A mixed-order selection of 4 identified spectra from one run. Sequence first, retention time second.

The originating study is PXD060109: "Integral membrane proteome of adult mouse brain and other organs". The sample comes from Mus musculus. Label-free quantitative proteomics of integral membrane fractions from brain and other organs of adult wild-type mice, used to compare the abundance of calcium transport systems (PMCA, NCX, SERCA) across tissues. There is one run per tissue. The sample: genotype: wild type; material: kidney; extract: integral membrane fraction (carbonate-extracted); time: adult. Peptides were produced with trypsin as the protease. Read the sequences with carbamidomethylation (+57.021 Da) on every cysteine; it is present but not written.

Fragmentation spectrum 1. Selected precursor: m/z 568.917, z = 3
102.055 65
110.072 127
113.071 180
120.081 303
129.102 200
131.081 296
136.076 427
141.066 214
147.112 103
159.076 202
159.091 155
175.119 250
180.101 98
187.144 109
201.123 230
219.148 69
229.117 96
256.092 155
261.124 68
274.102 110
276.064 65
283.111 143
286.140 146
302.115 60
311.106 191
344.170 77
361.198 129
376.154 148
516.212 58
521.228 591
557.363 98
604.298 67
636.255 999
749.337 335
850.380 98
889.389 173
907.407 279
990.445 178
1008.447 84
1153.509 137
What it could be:
- GTDIM(+15.99)YTGTLDCWR (prob. 99%)
Fragment ions:
175.119  y1
361.198  y2
521.228  y3
636.255  y4
749.337  y5
850.380  y6
907.407  y7
1008.447  y8
159.076  b2
274.102  b3
344.170  y2-NH3
889.389  y7-H2O
990.445  y8-H2O
1153.509  y9-H2O
141.066  b2-H2O
256.092  b3-H2O
516.212  b5-H2O
131.081  a2
201.123  int. DI-CO
229.117  int. DI
261.124  int. IM(+15.99)
276.064  int. DC
283.111  int. M(+15.99)Y-CO
311.106  int. M(+15.99)Y
376.154  int. DIM(+15.99)
136.076  imm. Y
159.091  imm. W
Elution time: 96.3 minutes

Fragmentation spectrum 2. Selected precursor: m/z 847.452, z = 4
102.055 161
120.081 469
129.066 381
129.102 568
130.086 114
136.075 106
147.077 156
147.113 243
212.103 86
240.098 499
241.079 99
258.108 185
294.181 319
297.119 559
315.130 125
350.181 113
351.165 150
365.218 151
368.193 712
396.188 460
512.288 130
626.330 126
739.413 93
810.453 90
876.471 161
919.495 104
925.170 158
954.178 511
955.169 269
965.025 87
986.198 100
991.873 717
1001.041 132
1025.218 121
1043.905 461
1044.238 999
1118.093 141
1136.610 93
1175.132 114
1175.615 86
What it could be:
- EQGVLSFWRGNLANVIRYFPTQALNFAFK (prob. 99%)
Fragment ions:
147.113  y1
294.181  y2
365.218  y3
512.288  y4
626.330  y5
739.413  y6
810.453  y7
1136.610  y10
965.025  y16++
925.170  y23+++
954.178  y24+++
991.873  y25+++
1043.905  y27+++
258.108  b2
315.130  b3
129.102  y1-H2O
130.086  y1-NH3
240.098  b2-H2O
241.079  b2-NH3
297.119  b3-H2O
396.188  b4-H2O
102.055  a1
120.081  imm. F
136.075  imm. Y
1044.238  y27+++ M+1
Elution time: 144.0 minutes

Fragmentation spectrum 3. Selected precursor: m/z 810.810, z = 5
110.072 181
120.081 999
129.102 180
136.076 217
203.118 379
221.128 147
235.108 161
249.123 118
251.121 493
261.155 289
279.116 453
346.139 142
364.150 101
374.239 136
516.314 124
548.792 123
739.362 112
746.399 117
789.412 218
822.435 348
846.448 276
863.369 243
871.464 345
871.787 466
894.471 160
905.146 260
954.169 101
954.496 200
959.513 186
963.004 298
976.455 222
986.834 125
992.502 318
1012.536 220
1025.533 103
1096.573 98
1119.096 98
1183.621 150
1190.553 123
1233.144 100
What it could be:
- FMIGNGENLVDFTFVENVVHGHILAAEHLSQDAALGGK (prob. 99%)
Fragment ions:
261.155  y3
374.239  y4
516.314  y6
959.513  y10
1096.573  y11
548.792  y11++
894.471  y18++
963.004  y19++
1012.536  y20++
1119.096  y22++
746.399  y22+++
1183.621  y23++
789.412  y23+++
1233.144  y24++
822.435  y24+++
871.464  y25+++
905.146  y26+++
954.169  y27+++
992.502  y28+++
1025.533  y29+++
279.116  b2
863.369  b8
976.455  b9
1190.553  b11
129.102  y1-H2O
954.496  y19-NH3++
251.121  a2
221.128  int. FT-CO
249.123  int. FT
346.139  int. DFT-H2O
364.150  int. DFT
110.072  imm. H
120.081  imm. F
Elution time: 140.2 minutes

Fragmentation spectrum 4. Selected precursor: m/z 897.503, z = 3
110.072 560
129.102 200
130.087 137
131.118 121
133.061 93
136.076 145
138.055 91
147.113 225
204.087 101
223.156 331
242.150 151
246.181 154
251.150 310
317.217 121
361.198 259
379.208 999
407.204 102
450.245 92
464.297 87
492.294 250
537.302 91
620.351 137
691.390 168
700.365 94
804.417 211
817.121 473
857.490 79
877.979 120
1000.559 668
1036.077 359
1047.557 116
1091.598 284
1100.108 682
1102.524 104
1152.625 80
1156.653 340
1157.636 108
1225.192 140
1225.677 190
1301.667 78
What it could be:
- LQHIQAPLSWTLVRPHIYGYAVK (prob. 99%)
Fragment ions:
147.113  y1
246.181  y2
317.217  y3
537.302  y5
700.365  y6
1047.557  y9
1000.559  y17++
1036.077  y18++
1100.108  y19++
1156.653  y20++
1225.192  y21++
817.121  y21+++
242.150  b2
379.208  b3
492.294  b4
620.351  b5
691.390  b6
129.102  y1-H2O
130.087  y1-NH3
1091.598  y19-NH3++
361.198  b3-H2O
464.297  a4
223.156  int. HI-CO
251.150  int. HI
450.245  int. HIQA
110.072  imm. H
136.076  imm. Y
Elution time: 111.5 minutes